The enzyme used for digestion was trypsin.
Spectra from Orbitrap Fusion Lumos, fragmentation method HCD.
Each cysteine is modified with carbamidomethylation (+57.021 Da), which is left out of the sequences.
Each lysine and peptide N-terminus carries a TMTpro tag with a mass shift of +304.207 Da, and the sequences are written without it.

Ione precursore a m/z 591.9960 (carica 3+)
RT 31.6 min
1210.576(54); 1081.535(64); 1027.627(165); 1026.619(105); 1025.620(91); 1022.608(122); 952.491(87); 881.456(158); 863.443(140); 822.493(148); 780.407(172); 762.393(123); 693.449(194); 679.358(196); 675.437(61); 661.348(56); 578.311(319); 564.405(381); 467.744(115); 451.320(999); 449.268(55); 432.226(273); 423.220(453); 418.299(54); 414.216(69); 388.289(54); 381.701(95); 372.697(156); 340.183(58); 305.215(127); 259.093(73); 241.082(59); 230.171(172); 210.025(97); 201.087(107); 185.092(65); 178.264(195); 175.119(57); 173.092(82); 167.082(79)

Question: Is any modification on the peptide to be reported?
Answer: None to report.

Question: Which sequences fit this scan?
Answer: SGETTTAEEIK [secure]

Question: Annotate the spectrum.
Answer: 451.320 y1, 564.405 y2, 578.311 b3, 679.358 b4, 693.449 y3, 780.407 b5, 881.456 b6, 822.493 y4, 863.443 b6-H2O, 305.215 cleaved tag, 762.393 b5-H2O, 201.087 internal AE, 952.491 b7, 173.092 internal TA, 259.093 internal EE, 1081.535 b8, 675.437 y3-H2O, 241.082 internal EE-H2O, 661.348 b4-H2O, 449.268 b2, 1210.576 b9

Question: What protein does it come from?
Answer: Medium-chain acyl-CoA ligase ACSF2, mitochondrial (Acsf2, Q8VCW8), residues 560 to 570.

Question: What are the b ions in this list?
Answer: b2, b3, b4, b5, b6, b7, b8 and b9.

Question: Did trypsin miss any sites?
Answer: No.

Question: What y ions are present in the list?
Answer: y1, y2, y3 and y4.